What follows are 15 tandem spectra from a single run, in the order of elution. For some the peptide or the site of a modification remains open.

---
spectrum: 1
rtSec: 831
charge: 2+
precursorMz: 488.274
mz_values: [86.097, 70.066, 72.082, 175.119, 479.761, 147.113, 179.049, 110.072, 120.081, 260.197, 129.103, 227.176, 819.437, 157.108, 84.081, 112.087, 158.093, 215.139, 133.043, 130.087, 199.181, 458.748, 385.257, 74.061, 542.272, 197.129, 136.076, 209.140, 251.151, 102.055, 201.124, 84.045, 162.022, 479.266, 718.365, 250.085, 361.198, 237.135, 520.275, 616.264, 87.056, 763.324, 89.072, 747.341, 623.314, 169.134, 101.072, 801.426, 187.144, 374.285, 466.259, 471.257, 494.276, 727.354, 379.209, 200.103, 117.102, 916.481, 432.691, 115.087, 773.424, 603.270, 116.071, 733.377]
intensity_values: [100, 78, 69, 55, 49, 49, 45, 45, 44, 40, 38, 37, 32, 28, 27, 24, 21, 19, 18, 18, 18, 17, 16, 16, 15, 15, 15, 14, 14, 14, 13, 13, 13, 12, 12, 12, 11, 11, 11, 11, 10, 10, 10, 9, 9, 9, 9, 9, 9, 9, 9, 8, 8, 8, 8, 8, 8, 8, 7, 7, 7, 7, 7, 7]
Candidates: {"RPVEFTAR": "moderate"}
Neutral mass: 974.533 Da
Peak labels: 70.066 (Imm-P); 72.082 (Imm-V); 74.061 (Imm-T); 84.045 (Imm-E-H2O); 102.055 (Imm-E); 112.087 (Imm-R-NH3); 120.081 (Imm-F); 157.108 (y1-H2O); 158.093 (y1-NH3); 175.119 (y1); 237.135 (b2-NH3); 479.266 (precursor-H2O^2); 479.761 (precursor-NH3^2); 494.276 (y4); 623.314 (y5); 801.426 (b7); 819.437 (y7)

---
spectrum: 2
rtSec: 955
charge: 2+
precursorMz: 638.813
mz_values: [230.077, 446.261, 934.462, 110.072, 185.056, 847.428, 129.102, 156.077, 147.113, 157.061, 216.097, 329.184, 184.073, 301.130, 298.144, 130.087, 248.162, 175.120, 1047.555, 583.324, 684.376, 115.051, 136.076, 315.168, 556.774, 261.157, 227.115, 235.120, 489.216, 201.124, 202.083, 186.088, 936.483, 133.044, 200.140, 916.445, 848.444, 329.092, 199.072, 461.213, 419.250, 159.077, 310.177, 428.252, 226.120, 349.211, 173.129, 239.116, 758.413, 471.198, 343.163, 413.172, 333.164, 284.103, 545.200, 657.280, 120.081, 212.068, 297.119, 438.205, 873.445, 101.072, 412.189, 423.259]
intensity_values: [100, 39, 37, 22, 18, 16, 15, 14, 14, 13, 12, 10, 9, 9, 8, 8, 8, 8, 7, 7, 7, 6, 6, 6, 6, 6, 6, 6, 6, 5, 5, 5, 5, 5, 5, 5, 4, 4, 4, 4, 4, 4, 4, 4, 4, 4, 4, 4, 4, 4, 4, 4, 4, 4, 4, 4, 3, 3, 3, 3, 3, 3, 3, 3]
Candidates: {"NN(deam)ISYTHPTTK": "moderate", "N(deam)NISYTHPTTK": "very weak"}
Neutral mass: 1275.611 Da
Peak labels, assuming the first: 110.072 (Imm-H); 129.102 (y1-H2O); 130.087 (y1-NH3); 136.076 (Imm-Y); 147.113 (y1); 173.129 (int(IS-CO)); 201.124 (int(IS)); 202.083 (a2); 212.068 (b2-H2O); 230.077 (b2); 235.120 (int(HP)); 239.116 (int(TH)); 248.162 (y2); 315.168 (a3); 343.163 (b3); 349.211 (y3); 412.189 (b4-H2O); 413.172 (b4-NH3); 428.252 (y4-H2O); 446.261 (y4); 489.216 (int(SYTH)); 583.324 (y5); 684.376 (y6); 847.428 (y7); 916.445 (y8-H2O); 934.462 (y8); 1047.555 (y9)

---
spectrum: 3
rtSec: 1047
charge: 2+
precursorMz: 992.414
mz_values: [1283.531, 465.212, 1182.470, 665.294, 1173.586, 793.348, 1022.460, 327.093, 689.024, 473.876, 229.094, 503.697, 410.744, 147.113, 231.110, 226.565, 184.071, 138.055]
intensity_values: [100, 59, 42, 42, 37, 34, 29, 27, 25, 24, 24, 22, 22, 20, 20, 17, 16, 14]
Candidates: {"NNDENITC(cam)TQQAEC(cam)SAK at M+1": "strong"}
Elemental formula: C75H123N25O34S2 | Share of listed intensity explained: 66% | Bonds covered: 8 of 16 | Neutral mass: 1982.813 Da (M+1 peak)
Peak labels: 147.113 (y1); 229.094 (b2); 327.093 (b3-NH3); 465.212 (y4); 665.294 (y6); 793.348 (y7); 1022.460 (y9); 1182.470 (y10); 1283.531 (y11)

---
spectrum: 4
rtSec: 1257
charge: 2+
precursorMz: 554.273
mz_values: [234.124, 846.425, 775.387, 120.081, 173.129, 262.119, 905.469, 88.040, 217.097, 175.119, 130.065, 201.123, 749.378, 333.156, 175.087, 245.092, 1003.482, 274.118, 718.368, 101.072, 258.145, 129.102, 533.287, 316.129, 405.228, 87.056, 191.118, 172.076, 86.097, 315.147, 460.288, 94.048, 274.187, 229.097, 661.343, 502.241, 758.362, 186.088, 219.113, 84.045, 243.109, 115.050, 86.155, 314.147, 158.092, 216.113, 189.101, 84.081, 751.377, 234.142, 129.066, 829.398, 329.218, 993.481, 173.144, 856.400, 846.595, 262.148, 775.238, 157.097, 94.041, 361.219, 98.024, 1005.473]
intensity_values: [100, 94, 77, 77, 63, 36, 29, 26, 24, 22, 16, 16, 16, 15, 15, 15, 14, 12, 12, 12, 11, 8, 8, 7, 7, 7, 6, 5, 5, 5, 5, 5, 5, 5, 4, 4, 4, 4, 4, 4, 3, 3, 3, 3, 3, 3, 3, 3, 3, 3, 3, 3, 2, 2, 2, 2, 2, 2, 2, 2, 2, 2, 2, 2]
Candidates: {"NFAGGQQMVR": "very strong"}
Elemental formula: C46H74N16O14S | Share of listed intensity explained: 63% | Bonds covered: 8 of 9 | Neutral mass: 1106.531 Da
Peak labels: 84.045 (Imm-Q-NH3); 87.056 (a1); 101.072 (Imm-Q); 115.050 (int(GG)); 120.081 (Imm-F); 129.066 (int(AG)); 158.092 (y1-NH3); 175.119 (y1); 186.088 (int(GQ)); 191.118 (int(FA-CO)); 219.113 (int(FA)); 234.124 (a2); 243.109 (int(GGQ)); 245.092 (b2-NH3); 262.119 (b2); 274.187 (y2); 314.147 (int(GQQ)); 315.147 (b3-H2O); 316.129 (b3-NH3); 333.156 (b3); 405.228 (y3); 533.287 (y4); 661.343 (y5); 718.368 (y6); 758.362 (y7-NH3); 775.387 (y7); 829.398 (y8-NH3); 846.425 (y8)

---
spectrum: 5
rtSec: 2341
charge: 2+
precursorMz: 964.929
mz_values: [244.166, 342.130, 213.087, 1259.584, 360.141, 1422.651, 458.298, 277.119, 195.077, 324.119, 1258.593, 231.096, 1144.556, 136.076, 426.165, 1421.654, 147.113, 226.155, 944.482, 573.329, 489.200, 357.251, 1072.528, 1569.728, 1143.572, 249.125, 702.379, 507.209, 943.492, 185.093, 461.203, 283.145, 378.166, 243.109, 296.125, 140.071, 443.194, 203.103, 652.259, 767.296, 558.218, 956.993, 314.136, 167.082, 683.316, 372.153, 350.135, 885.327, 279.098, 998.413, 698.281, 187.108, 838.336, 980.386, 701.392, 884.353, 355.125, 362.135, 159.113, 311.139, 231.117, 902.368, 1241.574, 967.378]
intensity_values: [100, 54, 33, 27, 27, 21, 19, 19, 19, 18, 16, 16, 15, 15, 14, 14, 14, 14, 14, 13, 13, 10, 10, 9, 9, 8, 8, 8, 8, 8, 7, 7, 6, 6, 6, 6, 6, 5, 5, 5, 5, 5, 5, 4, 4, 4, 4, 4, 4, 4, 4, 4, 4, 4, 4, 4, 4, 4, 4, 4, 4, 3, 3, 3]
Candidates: {"ETEFYDAENQEN(deam)TIPK": "very strong"}
Elemental formula: C83H121N19O34 | Share of listed intensity explained: 74% | Bonds covered: 12 of 15 | Neutral mass: 1927.843 Da
Peak labels: 136.076 (Imm-Y); 147.113 (y1); 203.103 (a2); 213.087 (b2-H2O); 226.155 (y2-H2O); 231.096 (b2); 243.109 (int(NQ)); 244.166 (y2); 249.125 (int(EF-CO)); 277.119 (int(EF)); 279.098 (int(YD)); 283.145 (int(FY-CO)); 311.139 (int(FY)); 342.130 (b3-H2O); 350.135 (int(YDA)); 357.251 (y3); 360.141 (b3); 372.153 (int(ENQ)); 378.166 (int(TEF)); 426.165 (int(FYD)); 443.194 (int(AENQ)); 458.298 (y4); 489.200 (b4-H2O); 507.209 (b4); 573.329 (y5); 652.259 (b5-H2O); 702.379 (y6); 767.296 (b6-H2O); 838.336 (b7-H2O); 944.482 (y8); 967.378 (b8-H2O); 1144.556 (y10); 1241.574 (y11-H2O); 1259.584 (y11); 1422.651 (y12); 1569.728 (y13)

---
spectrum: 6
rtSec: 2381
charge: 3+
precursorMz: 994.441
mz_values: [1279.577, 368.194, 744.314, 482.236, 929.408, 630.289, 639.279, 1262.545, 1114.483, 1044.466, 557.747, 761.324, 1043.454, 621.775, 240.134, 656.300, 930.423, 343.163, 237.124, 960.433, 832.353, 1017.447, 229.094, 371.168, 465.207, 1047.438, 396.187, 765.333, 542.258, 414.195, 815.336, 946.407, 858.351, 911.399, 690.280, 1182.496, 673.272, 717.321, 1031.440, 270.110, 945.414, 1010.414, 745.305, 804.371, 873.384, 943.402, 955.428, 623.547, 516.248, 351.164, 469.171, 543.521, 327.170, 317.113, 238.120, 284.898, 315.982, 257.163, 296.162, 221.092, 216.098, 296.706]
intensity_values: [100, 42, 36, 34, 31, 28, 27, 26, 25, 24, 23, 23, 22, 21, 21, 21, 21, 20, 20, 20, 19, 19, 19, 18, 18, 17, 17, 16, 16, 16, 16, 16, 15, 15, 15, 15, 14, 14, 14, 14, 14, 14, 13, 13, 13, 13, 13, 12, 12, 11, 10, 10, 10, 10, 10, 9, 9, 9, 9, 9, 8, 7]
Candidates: {"HPPITEGGGGGC(cam)PFMQGGGAPTESSQHSEL at M+2": "weak"}
Neutral mass: 2980.301 Da (M+2 peak)
Peak labels: 557.747 (y10^2); 621.775 (y12^2); 832.353 (b17-NH3^2); 960.433 (b11); 1010.414 (y19^2); 1017.447 (y9); 1114.483 (y10)

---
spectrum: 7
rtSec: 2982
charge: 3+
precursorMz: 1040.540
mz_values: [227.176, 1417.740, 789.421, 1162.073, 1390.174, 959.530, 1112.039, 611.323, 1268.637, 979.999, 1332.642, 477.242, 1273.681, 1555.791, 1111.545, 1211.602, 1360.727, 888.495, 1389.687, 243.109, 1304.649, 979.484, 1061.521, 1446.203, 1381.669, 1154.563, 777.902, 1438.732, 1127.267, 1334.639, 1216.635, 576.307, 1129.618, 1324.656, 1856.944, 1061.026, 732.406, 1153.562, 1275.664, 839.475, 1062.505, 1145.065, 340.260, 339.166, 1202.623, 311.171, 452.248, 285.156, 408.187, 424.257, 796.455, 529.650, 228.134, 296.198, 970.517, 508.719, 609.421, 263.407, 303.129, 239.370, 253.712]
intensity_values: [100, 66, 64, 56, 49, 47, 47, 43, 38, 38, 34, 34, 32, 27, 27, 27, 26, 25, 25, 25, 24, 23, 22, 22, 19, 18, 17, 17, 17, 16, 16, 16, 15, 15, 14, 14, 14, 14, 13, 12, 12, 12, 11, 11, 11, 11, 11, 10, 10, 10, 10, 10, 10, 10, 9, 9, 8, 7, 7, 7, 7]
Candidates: {"ILLN(deam)GANVTTYTSNTHGSGSGIAVGGVVGGSTR at M+1": "moderate", "ILLNGANVTTYTSNTHGSGSGIAVGGVVGGSTR at M+2": "very weak"}
Neutral mass: 3118.598 Da (M+1 peak)
Peak labels, assuming the first: 227.176 (b2); 228.134 (int(AVG)); 243.109 (int(GAN)); 285.156 (int(ANV)); 303.129 (int(TSN)); 340.260 (b3); 477.242 (y5); 576.307 (y6); 732.406 (y8); 777.902 (y18^2); 789.421 (y9); 796.455 (b8); 888.495 (y10); 959.530 (y11); 979.484 (y22^2); 1061.026 (y23^2); 1061.521 (y23^2 13C); 1111.545 (y24^2); 1112.039 (y24^2 13C); 1129.618 (y13); 1153.562 (y25-NH3^2); 1162.073 (y25^2); 1211.602 (y26^2); 1268.637 (y27^2); 1273.681 (y15); 1332.642 (y29^2); 1360.727 (y16); 1381.669 (y30-NH3^2); 1390.174 (y30^2); 1417.740 (y17); 1856.944 (y21)

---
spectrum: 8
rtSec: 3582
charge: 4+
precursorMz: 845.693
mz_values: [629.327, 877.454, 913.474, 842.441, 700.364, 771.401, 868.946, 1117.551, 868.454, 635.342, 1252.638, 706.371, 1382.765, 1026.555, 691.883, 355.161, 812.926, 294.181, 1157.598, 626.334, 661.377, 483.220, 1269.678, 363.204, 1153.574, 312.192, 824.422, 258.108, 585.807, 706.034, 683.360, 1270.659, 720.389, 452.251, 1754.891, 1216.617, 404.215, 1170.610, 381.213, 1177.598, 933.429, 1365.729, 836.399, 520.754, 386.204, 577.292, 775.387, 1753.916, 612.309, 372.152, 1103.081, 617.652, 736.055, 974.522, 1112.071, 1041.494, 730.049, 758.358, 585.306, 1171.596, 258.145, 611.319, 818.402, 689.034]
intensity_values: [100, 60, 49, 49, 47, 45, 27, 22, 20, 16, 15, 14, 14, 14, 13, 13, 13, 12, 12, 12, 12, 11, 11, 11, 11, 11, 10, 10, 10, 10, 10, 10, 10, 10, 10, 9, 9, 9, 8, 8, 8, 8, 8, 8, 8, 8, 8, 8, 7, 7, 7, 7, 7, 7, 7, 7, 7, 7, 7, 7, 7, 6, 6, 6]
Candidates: {"QAYQQRPQGIVIGGQEPLTSAMLAAAAPQEQK": "strong"}
Elemental formula: C146H239N43O47S | Share of listed intensity explained: 80% | Bonds covered: 15 of 31 | Neutral mass: 3378.743 Da
Peak labels: 258.108 (int(QE)); 258.145 (y2-NH3); 294.181 (int(PLT-H2O)); 312.192 (int(PLT)); 355.161 (int(QEP)); 372.152 (int(GGQE)); 386.204 (y7^2); 404.215 (y3); 483.220 (int(PQEQ)); 520.754 (b9-NH3^2); 577.292 (b10-NH3^2); 585.807 (b10^2); 611.319 (y5-H2O); 612.309 (y5-NH3); 626.334 (b11-H2O^2); 629.327 (y5); 635.342 (b11^2); 683.360 (b12-NH3^2); 691.883 (b12^2); 700.364 (y6); 720.389 (b13^2); 758.358 (b6-NH3); 771.401 (y7); 775.387 (b6); 812.926 (b15^2); 824.422 (y8-H2O); 842.441 (y8); 868.454 (b16-H2O^2); 868.946 (b16-NH3^2); 877.454 (b16^2); 913.474 (y9); 1026.555 (y10); 1103.081 (b21-H2O^2); 1112.071 (b21^2); 1153.574 (b10-NH3); 1157.598 (y11); 1170.610 (b10); 1177.598 (b22^2); 1252.638 (b11-NH3); 1269.678 (b11); 1365.729 (b12-NH3); 1382.765 (b12); 1753.916 (b16)

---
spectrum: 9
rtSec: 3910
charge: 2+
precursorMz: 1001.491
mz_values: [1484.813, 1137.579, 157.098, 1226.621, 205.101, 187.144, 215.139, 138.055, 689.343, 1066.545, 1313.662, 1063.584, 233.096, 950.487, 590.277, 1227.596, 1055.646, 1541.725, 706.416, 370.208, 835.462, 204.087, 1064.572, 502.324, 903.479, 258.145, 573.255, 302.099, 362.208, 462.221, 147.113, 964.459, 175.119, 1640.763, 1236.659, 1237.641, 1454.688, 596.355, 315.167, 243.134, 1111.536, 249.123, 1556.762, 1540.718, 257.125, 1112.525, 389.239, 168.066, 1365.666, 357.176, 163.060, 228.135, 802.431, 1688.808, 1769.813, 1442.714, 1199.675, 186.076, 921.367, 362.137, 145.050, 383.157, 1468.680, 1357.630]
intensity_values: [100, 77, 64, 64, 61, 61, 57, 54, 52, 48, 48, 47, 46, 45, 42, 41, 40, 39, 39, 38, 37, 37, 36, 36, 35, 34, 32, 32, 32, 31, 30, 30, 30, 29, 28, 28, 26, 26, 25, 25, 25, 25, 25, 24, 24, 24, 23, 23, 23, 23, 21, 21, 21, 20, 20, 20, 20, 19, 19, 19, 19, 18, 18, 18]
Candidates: {"TIFVSN(deam)LDFTTTEDEIR": "moderate"}
Neutral mass: 2000.967 Da
Peak labels: 175.119 (y1); 187.144 (a2); 215.139 (b2); 362.208 (b3); 964.459 (y8); 1111.536 (y9); 1454.688 (y12); 1640.763 (y14); 1769.813 (y15-H2O)

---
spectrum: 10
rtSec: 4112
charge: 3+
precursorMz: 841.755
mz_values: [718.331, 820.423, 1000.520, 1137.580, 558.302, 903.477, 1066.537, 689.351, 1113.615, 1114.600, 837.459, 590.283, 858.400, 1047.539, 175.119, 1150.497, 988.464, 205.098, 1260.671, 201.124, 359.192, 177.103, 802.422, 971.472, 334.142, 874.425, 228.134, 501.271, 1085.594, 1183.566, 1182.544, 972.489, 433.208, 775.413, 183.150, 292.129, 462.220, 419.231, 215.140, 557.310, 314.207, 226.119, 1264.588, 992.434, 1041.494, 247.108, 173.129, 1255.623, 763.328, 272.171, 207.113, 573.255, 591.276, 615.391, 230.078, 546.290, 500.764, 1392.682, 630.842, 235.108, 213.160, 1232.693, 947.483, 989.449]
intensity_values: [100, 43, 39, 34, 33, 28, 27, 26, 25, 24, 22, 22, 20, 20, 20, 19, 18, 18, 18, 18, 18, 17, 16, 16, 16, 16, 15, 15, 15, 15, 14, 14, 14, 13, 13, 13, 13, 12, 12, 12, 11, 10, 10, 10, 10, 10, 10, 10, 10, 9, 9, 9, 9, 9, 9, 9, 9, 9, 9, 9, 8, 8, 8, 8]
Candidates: {"VRPQDQLYLFLGTGATHMGQQY": "strong"}
Elemental formula: C113H171N31O33S | Share of listed intensity explained: 22% | Bonds covered: 7 of 21 | Neutral mass: 2522.243 Da
Peak labels: 292.129 (y2-H2O); 419.231 (b7^2); 500.764 (b8^2); 557.310 (b9^2); 630.842 (b10^2); 763.328 (y6); 820.423 (b7-NH3); 837.459 (b7); 992.434 (y9); 1000.520 (b8); 1113.615 (b9); 1150.497 (y11); 1260.671 (b10)

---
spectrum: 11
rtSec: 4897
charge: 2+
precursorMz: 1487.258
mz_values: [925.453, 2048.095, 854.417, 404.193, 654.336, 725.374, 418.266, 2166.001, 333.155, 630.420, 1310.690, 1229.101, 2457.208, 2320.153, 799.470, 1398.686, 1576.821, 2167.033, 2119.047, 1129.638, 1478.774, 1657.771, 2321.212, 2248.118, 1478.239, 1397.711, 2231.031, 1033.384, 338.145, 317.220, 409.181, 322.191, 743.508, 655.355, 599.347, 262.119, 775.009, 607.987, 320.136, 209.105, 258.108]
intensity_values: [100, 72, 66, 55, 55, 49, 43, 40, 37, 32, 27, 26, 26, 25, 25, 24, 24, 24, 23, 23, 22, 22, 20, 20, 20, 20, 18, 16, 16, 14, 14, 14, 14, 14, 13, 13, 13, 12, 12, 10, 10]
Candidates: {"NFAAIHAEAPEFVEMSVEQ(deam)EILVTGIK": "weak", "NFAAIHAEAPEFVEMSVEQEILVTGIK at M+1": "very weak"}
Neutral mass: 2972.501 Da
Peak labels, assuming the first: 209.105 (int(HA)); 262.119 (b2); 317.220 (y3); 320.136 (int(HAE-H2O)); 333.155 (b3); 338.145 (int(HAE)); 404.193 (b4); 409.181 (int(HAEA)); 418.266 (y4); 630.420 (y6); 654.336 (b6); 725.374 (b7); 743.508 (y7); 854.417 (b8); 925.453 (b9); 1229.101 (b22^2); 1478.239 (precursor-H2O^2); 1576.821 (y14); 1657.771 (b15); 2231.031 (b20); 2320.153 (y21)

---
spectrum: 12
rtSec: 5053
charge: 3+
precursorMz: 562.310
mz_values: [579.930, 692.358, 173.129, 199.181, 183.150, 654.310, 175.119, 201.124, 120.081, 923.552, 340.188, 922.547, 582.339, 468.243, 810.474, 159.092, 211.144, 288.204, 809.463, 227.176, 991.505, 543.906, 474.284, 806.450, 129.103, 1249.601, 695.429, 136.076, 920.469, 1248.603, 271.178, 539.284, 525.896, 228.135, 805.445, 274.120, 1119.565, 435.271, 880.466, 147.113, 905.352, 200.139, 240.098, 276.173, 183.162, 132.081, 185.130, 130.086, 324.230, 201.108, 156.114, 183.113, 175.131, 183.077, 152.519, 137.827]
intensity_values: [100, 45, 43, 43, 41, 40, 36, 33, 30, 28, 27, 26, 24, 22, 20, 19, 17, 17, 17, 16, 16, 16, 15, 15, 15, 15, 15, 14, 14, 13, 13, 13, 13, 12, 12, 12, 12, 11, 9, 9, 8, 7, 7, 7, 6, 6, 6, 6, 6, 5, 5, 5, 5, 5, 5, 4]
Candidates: {"LLPIEQADLMSWLR": "very strong"}
Elemental formula: C77H125N19O21S | Share of listed intensity explained: 39% | Bonds covered: 11 of 13 | Neutral mass: 1683.908 Da
Peak labels: 159.092 (Imm-W); 175.119 (y1); 199.181 (a2); 227.176 (b2); 271.178 (y2-NH3); 288.204 (y2); 324.230 (b3); 340.188 (int(PIE)); 468.243 (int(PIEQ)); 474.284 (y3); 539.284 (int(PIEQA)); 654.310 (int(PIEQAD)); 692.358 (y5); 805.445 (y6); 920.469 (y7); 991.505 (y8); 1119.565 (y9); 1248.603 (y10); 1249.601 (y10 13C)

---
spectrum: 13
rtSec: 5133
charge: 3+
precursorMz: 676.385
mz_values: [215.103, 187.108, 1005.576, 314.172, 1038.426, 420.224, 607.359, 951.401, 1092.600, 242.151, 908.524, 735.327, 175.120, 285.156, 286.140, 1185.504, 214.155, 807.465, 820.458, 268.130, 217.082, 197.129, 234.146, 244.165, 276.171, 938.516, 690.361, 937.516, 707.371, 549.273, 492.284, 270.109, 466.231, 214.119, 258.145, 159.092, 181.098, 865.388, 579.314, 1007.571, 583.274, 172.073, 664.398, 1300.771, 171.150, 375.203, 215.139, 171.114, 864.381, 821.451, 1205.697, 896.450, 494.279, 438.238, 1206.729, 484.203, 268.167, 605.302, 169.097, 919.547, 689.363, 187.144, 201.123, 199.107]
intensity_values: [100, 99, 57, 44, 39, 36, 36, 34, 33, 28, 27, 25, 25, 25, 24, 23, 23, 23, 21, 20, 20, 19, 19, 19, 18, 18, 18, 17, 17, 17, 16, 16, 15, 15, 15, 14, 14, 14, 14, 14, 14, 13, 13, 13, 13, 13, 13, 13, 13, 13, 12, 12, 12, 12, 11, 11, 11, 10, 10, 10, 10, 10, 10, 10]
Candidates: {"QLPDGPVLLSPTSIITAFR at M+2": "very strong"}
Elemental formula: C93H153N23O27 | Share of listed intensity explained: 33% | Bonds covered: 10 of 18 | Neutral mass: 2026.133 Da (M+2 peak)
Peak labels: 175.120 (y1); 214.155 (a2); 242.151 (b2); 268.130 (int(SPT-H2O)); 270.109 (int(PDG)); 286.140 (int(SPT)); 466.231 (int(PDGPV)); 494.279 (y4); 579.314 (int(PDGPVL)); 607.359 (y5); 689.363 (b7-H2O); 690.361 (b7-H2O 13C); 707.371 (b7); 807.465 (y7); 820.458 (b8); 908.524 (y8); 1005.576 (y9); 1092.600 (y10); 1205.697 (y11); 1300.771 (y12-H2O)

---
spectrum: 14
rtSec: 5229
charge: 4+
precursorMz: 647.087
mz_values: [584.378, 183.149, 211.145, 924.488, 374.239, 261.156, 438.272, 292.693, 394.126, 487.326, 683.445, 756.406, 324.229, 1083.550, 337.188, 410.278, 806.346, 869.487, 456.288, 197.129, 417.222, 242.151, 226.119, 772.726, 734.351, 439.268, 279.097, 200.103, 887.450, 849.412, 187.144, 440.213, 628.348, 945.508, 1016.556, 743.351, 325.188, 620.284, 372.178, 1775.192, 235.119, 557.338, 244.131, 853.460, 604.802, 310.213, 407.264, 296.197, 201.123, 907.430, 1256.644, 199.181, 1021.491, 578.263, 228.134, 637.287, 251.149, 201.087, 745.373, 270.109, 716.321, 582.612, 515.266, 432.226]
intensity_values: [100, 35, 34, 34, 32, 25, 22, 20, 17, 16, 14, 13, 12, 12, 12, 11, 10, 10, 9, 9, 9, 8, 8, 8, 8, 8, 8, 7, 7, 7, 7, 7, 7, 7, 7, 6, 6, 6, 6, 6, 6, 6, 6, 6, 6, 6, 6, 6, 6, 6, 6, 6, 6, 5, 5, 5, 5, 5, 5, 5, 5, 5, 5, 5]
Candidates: {"LGAPVFGNLFQAEYDDYVPILNK at M+2": "strong"}
Elemental formula: C122H179N27O35 | Share of listed intensity explained: 49% | Bonds covered: 10 of 22 | Neutral mass: 2584.319 Da (M+2 peak)
Peak labels: 226.119 (int(GAP)); 242.151 (b3); 244.131 (y2-NH3); 261.156 (y2); 292.693 (y5^2); 310.213 (int(VPI)); 324.229 (int(PIL)); 325.188 (int(GAPV)); 374.239 (y3); 394.126 (int(YDD)); 410.278 (a5); 432.226 (int(FGNL)); 438.272 (b5); 487.326 (y4); 515.266 (int(PVFGN)); 584.378 (y5); 628.348 (int(PVFGNL)); 683.445 (y6); 756.406 (b8); 849.412 (y14-NH3^2); 869.487 (b9); 1016.556 (b10)

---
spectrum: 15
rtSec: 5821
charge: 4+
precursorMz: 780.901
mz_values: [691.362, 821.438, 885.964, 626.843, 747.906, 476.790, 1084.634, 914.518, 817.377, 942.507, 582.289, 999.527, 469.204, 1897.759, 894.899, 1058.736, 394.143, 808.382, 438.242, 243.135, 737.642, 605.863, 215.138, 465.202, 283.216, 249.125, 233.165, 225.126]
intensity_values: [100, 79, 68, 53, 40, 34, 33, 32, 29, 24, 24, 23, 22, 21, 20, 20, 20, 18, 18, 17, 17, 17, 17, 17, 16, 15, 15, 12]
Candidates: {"FMDLFPNGAELLEFLEANDNPRPVTIR at M+2": "moderate", "FMDLFPN(deam)GAELLEFLEANDNPRPVTIR at M+1": "very weak"}
Neutral mass: 3119.575 Da (M+2 peak)
Peak labels, assuming the first: 215.138 (int(TI)); 225.126 (int(EL-H2O)); 243.135 (int(EL)); 394.143 (b3); 469.204 (int(PNGAE)); 476.790 (y8^2); 582.289 (int(PNGAEL)); 626.843 (y11^2); 691.362 (y12^2); 747.906 (y13^2); 821.438 (y14^2); 885.964 (y15^2); 942.507 (y16^2)

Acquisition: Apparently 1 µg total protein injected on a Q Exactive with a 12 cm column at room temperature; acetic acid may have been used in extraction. Protease used: trypsin. Frag. method: HCD.